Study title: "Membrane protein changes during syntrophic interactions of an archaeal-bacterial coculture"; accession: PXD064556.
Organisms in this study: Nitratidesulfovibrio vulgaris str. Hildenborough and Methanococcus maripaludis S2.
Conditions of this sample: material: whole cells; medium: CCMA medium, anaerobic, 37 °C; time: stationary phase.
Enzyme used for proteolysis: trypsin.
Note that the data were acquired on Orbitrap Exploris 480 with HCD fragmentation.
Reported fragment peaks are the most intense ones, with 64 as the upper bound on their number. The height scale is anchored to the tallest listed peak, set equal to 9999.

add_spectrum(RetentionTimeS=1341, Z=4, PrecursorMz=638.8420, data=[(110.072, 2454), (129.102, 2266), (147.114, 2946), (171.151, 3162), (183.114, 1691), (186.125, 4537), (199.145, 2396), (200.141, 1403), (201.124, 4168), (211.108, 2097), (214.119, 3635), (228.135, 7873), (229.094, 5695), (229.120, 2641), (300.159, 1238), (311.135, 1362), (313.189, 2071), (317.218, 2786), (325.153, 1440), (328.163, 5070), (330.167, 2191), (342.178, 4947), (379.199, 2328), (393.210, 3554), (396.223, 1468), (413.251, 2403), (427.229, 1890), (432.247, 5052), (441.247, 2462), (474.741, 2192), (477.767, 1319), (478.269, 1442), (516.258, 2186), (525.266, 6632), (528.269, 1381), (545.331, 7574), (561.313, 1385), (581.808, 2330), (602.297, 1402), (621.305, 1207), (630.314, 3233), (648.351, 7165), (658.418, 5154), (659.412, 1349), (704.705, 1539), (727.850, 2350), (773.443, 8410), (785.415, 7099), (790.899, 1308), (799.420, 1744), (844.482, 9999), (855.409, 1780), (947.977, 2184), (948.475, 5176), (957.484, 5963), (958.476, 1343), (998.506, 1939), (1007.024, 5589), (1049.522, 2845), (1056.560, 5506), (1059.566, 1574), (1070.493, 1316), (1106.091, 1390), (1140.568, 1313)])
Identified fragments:
147.114	y1 +K
317.218	y3 +AV
432.247	y4 +D
545.331	y5 +I
658.418	y6 +I
773.443	y7 +D
844.482	y8 +A
1059.566	y10 +SQ
799.420	y15²⁺
957.484	y18²⁺ +STQ
1007.024	y19²⁺ +V
1056.560	y20²⁺ +V
704.705	y20³⁺
1106.091	y21²⁺ +V
228.135	b2 +IN
342.178	b3 +N
441.247	b4 +V
790.899	b15²⁺
947.977	b18²⁺ +QAD
129.102	y1-H2O
477.767	y9-H2O²⁺
948.475	y18-H2O²⁺
998.506	y19-NH3²⁺
211.108	b2-NH3
325.153	b3-NH3
200.141	a2
413.251	a4
171.151	internal VV-CO
186.125	internal NV-CO
199.145	internal VV
214.119	internal NV
229.094	internal NN
300.159	internal ADI
313.189	internal NVV
328.163	internal NNV
427.229	internal NNVV
110.072	immonium H
478.269	y9-H2O²⁺ M+1
Putative peptide: INNVVVSTQHKDSASQADIIDAVK [99%]
Modified residues: none | Cleavages seen: 15 of 23 | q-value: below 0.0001 | Source protein: S-adenosylmethionine synthase (metK, Q729A3) | Location: 185-208 | Residues whose order the peaks leave open: I1-N2, S7-Q9, H10-A14, A22-V23
Probably co-isolated: DITYHSLAMAR, charge 2, m/z 639.32; its peaks: b2 229.120, b3 330.167, y6 648.351, y7 785.415, y9 1049.522